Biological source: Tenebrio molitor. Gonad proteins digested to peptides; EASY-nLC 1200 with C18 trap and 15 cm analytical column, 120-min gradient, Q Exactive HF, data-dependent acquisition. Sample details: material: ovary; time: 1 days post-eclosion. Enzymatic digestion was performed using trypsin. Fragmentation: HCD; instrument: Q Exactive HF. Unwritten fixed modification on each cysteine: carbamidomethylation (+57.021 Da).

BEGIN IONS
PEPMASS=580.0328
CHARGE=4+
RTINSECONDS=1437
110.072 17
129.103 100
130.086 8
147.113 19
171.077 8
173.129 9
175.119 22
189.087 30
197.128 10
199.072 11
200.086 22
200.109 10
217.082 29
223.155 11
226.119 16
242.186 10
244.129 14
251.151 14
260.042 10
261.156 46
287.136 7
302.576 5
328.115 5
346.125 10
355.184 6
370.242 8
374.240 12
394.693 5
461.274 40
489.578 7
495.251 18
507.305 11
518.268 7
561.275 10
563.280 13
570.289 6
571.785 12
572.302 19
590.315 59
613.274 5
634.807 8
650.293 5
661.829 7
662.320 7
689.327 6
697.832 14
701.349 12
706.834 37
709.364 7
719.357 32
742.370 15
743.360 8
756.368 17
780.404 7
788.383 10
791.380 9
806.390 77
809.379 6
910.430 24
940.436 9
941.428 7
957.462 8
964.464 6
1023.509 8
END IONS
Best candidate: LKQHSDACKAESGVSEESLNK
Confidence: 0.99
PTMs: only the fixed ones
Formula: C94H157N29O37S
Share of listed intensity explained: 69%
Backbone bonds with an ion: 16 of 20
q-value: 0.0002
Neutral mass: 2316.102 Da
Ions assigned: 147.113 (y1+) | 261.156 (y2+) | 374.240 (y3+) | 461.274 (y4+) | 590.315 (y5+) | 719.357 (y6+) | 806.390 (y7+) | 242.186 (b2+) | 370.242 (b3+) | 507.305 (b4+) | 709.364 (b6+) | 355.184 (b6++) | 780.404 (b7+) | 940.436 (b8+) | 570.289 (b10++) | 634.807 (b11++) | 706.834 (b13++) | 756.368 (b14++) | 129.103 (y1-H2O+) | 130.086 (y1-NH3+) | 244.129 (y2-NH3+) | 572.302 (y5-H2O+) | 701.349 (y6-H2O+) | 788.383 (y7-H2O+) | 394.693 (y7-H2O++) | 561.275 (b10-H2O++) | 697.832 (b13-H2O++) | 189.087 (internal ES-CO) | 199.072 (internal ES-H2O) | 217.082 (internal ES) | 328.115 (internal SEE-H2O) | 346.125 (internal SEE) | 110.072 (immonium H)